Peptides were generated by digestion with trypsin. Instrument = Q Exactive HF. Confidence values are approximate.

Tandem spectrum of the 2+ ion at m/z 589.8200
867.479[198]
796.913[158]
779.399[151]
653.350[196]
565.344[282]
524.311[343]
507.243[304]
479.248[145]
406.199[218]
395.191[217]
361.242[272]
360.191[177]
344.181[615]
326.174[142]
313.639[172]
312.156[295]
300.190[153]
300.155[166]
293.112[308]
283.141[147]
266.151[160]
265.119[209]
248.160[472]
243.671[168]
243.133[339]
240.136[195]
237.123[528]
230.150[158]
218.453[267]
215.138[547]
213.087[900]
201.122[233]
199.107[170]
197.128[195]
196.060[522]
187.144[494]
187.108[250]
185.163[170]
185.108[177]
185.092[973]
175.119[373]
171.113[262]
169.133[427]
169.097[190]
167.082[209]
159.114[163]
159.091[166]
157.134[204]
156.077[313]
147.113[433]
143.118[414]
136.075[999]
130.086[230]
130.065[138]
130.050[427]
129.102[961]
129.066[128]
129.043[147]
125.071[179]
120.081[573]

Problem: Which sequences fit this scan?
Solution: DPVTIEYITK
Est. probability: 0.99

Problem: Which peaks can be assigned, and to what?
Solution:
y1-H2O: 129.102
y1-NH3: 130.086
immonium Y: 136.075
y1: 147.113
a2: 185.092
b2: 213.087
y2-H2O: 230.150
y2: 248.160
b3: 312.156
int TIE: 344.181
y3: 361.242
b4-H2O: 395.191
int IEY: 406.199
int TIEY: 507.243
y4: 524.311
y5: 653.350
y7: 867.479

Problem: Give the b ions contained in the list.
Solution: b2 and b3.

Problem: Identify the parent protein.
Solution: Proteasome subunit alpha type (An02g10790, A0A254TWG1, Aspergillus niger), residues 102 to 111 (not unique: other genes encoding it, 6).

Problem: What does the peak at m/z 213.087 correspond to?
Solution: The peak at m/z 213.087 is the ion b2, which here means the first 2 residues (DP), charge 1+.

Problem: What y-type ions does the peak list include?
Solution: y1, y2, y3, y4, y5 and y7.